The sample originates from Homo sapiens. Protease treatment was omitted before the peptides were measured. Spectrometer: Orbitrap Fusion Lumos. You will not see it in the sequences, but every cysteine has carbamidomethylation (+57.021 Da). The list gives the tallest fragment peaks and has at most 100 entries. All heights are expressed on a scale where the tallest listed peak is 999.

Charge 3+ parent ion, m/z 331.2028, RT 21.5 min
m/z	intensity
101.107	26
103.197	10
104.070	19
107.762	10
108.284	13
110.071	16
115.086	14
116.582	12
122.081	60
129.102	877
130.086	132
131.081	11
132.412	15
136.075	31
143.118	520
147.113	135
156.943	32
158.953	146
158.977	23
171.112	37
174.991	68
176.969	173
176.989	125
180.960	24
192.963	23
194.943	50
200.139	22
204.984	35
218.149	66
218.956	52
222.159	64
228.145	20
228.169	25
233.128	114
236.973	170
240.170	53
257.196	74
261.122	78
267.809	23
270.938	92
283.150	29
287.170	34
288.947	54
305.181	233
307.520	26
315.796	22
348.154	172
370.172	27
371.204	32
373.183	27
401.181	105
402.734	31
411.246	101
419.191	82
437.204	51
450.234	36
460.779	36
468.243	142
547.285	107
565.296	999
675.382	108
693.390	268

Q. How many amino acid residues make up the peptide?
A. 9 residues long.

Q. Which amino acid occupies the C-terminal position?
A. Lysine, i.e. K.

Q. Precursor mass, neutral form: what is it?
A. The neutral mass is 990.587 Da, from (m/z − 1.00728) × 3.

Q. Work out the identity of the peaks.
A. y_1 +K 147.113; y_2 +A 218.149; y_3 +S 305.181; y_4 +Y 468.243; y_5 +P 565.296; y_5++ 283.150; y_6 +K 693.390; y_7++ +K 411.246; y_8++ +V 460.779; y_8+++ 307.520; b_2 +AV 171.112; y_1-H2O 129.102; y_1-NH3 130.086; y_2-H2O 200.139; y_3-H2O 287.170; y_4-H2O 450.234; y_5-H2O 547.285; y_6-H2O 675.382; y_7-NH3++ 402.734; a_2 143.118; VK internal 228.169; PY-CO internal 233.128; KK internal 257.196; PY internal 261.122; PYS internal 348.154; PYSA internal 419.191; immonium K 101.107; immonium Y 136.075

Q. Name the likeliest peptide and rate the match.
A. AVKKPYSAK
Chance of being right: 0.99